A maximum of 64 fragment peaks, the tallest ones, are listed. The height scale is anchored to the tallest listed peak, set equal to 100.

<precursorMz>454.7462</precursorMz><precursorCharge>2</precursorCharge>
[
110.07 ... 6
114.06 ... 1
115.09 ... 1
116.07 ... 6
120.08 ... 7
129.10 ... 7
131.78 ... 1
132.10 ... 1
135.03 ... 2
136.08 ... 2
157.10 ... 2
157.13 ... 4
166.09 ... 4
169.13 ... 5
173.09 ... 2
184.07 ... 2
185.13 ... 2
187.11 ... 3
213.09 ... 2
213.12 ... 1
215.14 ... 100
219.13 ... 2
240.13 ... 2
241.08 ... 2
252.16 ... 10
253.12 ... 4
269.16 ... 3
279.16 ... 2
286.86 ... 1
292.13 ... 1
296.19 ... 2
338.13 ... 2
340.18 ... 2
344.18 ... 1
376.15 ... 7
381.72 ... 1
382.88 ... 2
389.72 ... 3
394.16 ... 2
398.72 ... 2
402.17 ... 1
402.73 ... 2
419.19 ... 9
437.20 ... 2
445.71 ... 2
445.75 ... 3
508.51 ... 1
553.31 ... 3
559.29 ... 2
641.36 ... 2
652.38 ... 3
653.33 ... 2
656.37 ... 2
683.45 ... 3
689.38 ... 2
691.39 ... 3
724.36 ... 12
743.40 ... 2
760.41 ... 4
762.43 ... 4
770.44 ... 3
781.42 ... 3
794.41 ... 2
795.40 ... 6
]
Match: LAAKSGQSF (0.98)
Monoisotopic mass: 907.4763 Da
Precursor error: +1.7 ppm
Intensity explained: 16%
Species: Homo sapiens
Neutral mass: 907.478 Da
Stretches of unproven order: K4-Q7
Annotated peaks: 724.36 (y7) | 120.08 (imm. F) | 795.40 (y8) | 157.13 (a2) | 166.09 (y1) | 253.12 (y2) | 653.33 (y6) | 656.37 (b7) | 185.13 (b2) | 743.40 (b8)

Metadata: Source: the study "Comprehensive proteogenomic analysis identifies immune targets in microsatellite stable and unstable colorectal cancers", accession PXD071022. organism=Homo sapiens. Conditions of this sample: material: primary tumor tissue (colon); clinical group: colorectal adenocarcinoma; extract: HLA class I peptides (W6/32 immunoprecipitation). Note that the peptides were measured with no protease digestion. Spectra from Orbitrap Ascend.